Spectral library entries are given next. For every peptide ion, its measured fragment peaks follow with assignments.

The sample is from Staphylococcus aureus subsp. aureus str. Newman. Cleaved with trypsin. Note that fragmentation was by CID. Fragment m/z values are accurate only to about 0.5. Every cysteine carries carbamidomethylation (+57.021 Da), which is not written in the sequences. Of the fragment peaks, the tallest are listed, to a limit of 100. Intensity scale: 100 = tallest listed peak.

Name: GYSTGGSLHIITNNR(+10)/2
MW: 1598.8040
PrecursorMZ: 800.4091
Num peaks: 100
413.19 4 y3
455.39 4
471.55 3
495.42 5
496.38 6
513.31 4
514.32 31 y4
515.31 3 y4 M+1
523.37 3 b6
539.35 3
541.32 4
556.35 3
559.19 3
567.78 4
596.57 7
608.47 3
609.53 6
610.45 5
611.44 4
613.41 4
625.47 4
626.45 8
627.42 54 y5
628.39 7 y5 M+1
636.51 5
637.75 4
642.24 4
646.99 30 y12²⁺
653.41 4
654.53 4
663.36 3
666.70 3
668.27 6
669.40 4
672.31 8
677.60 5
681.46 9 y13-H2O²⁺
685.13 3
687.32 7
690.50 34 y13²⁺
695.46 5
705.15 9
713.55 3
723.46 3
724.71 3
736.41 4
738.56 4
739.35 4
740.48 35 y6
741.60 8 y6 M+1
744.72 3
746.02 4
747.93 9
749.83 5
751.12 5
753.54 5
754.35 5
755.52 4
757.53 3
760.43 6
763.46 4
764.61 10
765.56 7
766.46 4
769.69 6
772.06 6
773.66 16
777.56 5
778.39 3
780.17 6
782.55 100
783.51 33
787.76 4
788.65 4
791.21 31 precursor-H2O²⁺
792.01 9
832.58 4
842.52 4 b9-H2O
860.52 25 b9 or y7-NH3
861.54 5
877.57 49 y7
878.57 11 y7 M+1
915.00 4
945.67 6
955.67 6
971.58 4
973.54 36 b10
974.52 7 b10 M+1
990.76 13 y8
1013.55 4
1051.64 4
1058.54 4
1068.65 3 b11-H2O
1077.61 10 y9
1086.67 33 b11
1087.72 9 b11 M+1
1134.83 9 y10
1187.77 5 b12
1191.67 14 y11
1292.77 5 y12
Certainty: 99%

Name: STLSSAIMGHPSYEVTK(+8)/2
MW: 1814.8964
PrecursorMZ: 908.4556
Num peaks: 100
341.18 3
428.13 5
440.27 3
470.33 4
484.39 5 y4
493.33 6
511.26 17
524.26 4
529.42 10 b6-H2O
541.32 7
547.35 7 b6
571.44 3
575.57 4
597.36 5
614.36 6
624.39 10
625.39 4
635.47 6 y11²⁺
637.63 6
642.36 11 b7-H2O
647.39 5 y5
660.43 8 b7
670.91 7 y12²⁺
683.37 4
714.37 15 y13²⁺
734.48 6 y6
735.55 3 y6 M+1
751.59 4
755.44 8
757.97 20 y14²⁺
769.50 4
770.50 5
772.46 5
773.43 7 b8-H2O
774.80 5
775.44 4
783.94 11
790.61 5
791.53 5
807.67 5
812.51 6
813.45 6
814.50 16 y7-NH3 or y15²⁺
815.92 9
816.54 5
822.67 4
830.59 17 b9-H2O
831.52 100 y7
832.51 8 y7 M+1
844.74 4
848.54 6 b9
851.38 7
856.06 4
864.44 7
871.54 4
872.61 6
874.52 4
876.26 4
882.26 4
883.40 4
885.83 6
887.59 6
889.83 5
890.56 32
891.54 4
899.23 17
950.68 7
957.55 17 a10
958.67 4
967.58 9 b10-H2O
968.55 27 y8
975.56 16
985.51 49 b10
986.55 9 b10 M+1
1007.57 7 y9-H2O
1024.84 15
1025.60 89 y9
1026.56 10 y9 M+1
1046.60 23
1047.74 8
1115.77 5
1138.76 4
1155.87 11
1156.66 89 y10
1157.70 10 y10 M+1
1161.71 20
1162.86 9
1269.75 40 y11
1270.72 5 y11 M+1
1274.77 24
1275.81 10
1332.78 6 b13
1340.69 15 y12
1387.96 7
1427.79 12 y13
1461.85 12 b14
1514.56 7
1560.90 18 b15
1561.81 4 b15 M+1
1661.98 5 b16
Certainty: 99%

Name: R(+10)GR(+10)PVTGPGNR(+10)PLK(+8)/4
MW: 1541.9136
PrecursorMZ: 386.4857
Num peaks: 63
137.16 6 y1-H2O
155.13 3 y1
195.59 1
211.14 2
239.14 5
257.15 2
270.73 2
321.20 1
334.62 1
335.38 1
341.95 1
343.18 2
349.62 2
350.48 2
354.67 2
355.50 1
358.52 3
359.43 1
363.49 2
364.52 4
365.37 2
366.40 3
368.27 10
369.33 4
370.81 6
371.98 4
372.88 13 b7²⁺
373.91 1
374.83 2
375.49 3
377.22 5
377.94 16
393.62 6
400.20 1
416.35 1
420.62 1
425.92 8 b12³⁺
428.89 2 y8²⁺
432.07 2
433.35 4
439.33 6
448.70 6
449.90 6
454.38 63
455.11 4
457.92 9 b13-H2O³⁺ or b13-NH3³⁺
463.70 100 b13³⁺
464.43 3
469.72 45
470.57 2
476.80 2
479.42 5 y9²⁺
480.47 1
492.63 1
494.02 7
506.88 3 b10²⁺
509.14 4
515.94 5
531.40 2 y4
577.58 2 y11²⁺
580.71 1
649.65 1
663.75 1
Certainty: 99%

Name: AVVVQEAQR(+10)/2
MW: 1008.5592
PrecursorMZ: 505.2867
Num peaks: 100
171.14 6 b2
204.16 5
225.17 6
239.08 4
242.15 8
243.10 4
245.16 12
252.28 5 b3-H2O
261.21 8
270.29 17 b3
313.23 9 y2
331.60 13
335.26 5
341.35 9 a4
368.69 4
369.32 11 b4
374.32 4
384.27 12 y3
384.95 16
405.06 4
411.82 9
412.97 4
420.07 44 y7²⁺
433.39 4
440.14 5
441.19 14
448.03 7
450.35 5
451.53 7
452.61 4
454.56 4
455.66 9
456.41 7
459.53 4
460.41 6
461.39 8
467.98 5
469.15 8
469.88 14 y8²⁺
472.69 7
473.62 6
474.94 9
475.97 4
477.39 5
478.37 13
482.67 14
483.46 8
484.68 4
487.29 50
488.26 17
490.87 7
492.98 11
496.01 100 precursor-H2O²⁺
496.77 12
513.36 13 y4
532.32 12
549.41 4
578.64 5
579.81 6
582.89 15
588.52 4
591.59 4
600.43 6
609.58 8
613.71 4
621.34 17
622.18 7
623.50 8
626.35 7 b6
627.35 10
628.90 20
629.66 11
635.51 4
636.52 5
641.42 37 y5
651.46 5
652.56 5
662.55 8
663.71 5
668.40 9
669.42 32
670.52 6
677.67 11
678.58 4
693.54 5
697.50 6 b7
722.57 4
740.47 38 y6
748.61 5
749.60 5
767.62 6
768.61 12
769.52 4
770.56 9
806.64 10
822.46 7
825.51 10 b8
839.48 32 y7
863.53 9
935.69 4
Certainty: 99%